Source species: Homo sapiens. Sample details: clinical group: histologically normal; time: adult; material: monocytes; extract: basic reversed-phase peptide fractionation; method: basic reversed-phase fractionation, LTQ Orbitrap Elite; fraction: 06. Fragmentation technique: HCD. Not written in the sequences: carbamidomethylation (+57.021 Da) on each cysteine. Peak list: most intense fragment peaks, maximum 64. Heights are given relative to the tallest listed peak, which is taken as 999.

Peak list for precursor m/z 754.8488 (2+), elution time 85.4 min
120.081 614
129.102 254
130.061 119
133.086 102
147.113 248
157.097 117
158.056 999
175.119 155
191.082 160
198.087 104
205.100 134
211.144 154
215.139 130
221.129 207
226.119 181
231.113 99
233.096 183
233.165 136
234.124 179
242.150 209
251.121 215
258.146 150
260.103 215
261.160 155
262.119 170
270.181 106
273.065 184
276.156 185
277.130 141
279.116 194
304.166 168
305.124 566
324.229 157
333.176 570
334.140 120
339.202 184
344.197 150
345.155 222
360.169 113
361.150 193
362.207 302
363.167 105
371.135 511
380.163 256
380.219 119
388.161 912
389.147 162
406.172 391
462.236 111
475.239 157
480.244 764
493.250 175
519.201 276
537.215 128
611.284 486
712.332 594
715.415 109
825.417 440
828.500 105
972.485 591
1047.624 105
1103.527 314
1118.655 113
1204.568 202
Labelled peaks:
147.113,y1
276.156,y2
333.176,y3
480.244,y4
611.284,y5
712.332,y6
825.417,y7
972.485,y8
1103.527,y9
1204.568,y10
158.056,b1
305.124,b2
406.172,b3
537.215,b4
129.102,y1-H2O
258.146,y2-H2O
462.236,y4-H2O
388.161,b3-H2O
389.147,b3-NH3
519.201,b4-H2O
130.061,a1
277.130,a2
205.100,internal TM-CO
215.139,internal LT
233.096,internal TM
233.165,internal FL-CO
251.121,internal MF-CO
261.160,internal FL
279.116,internal MF
334.140,internal FGE
344.197,internal FLT-H2O
362.207,internal FLT
380.163,internal FTM
493.250,internal TMFL
120.081,Imm-F
Sequence: [Carbamyl]-NFTMFLTMFGEK
Chance of being right: 0.99
Modified residues: carbamylation on the N-terminus | Chemical formula: C69H101N15O19S2 | Precursor error: -0.6 ppm | Share of listed intensity explained: 71% | Neutral mass: 1507.683 Da | Residues the ladder does not order: none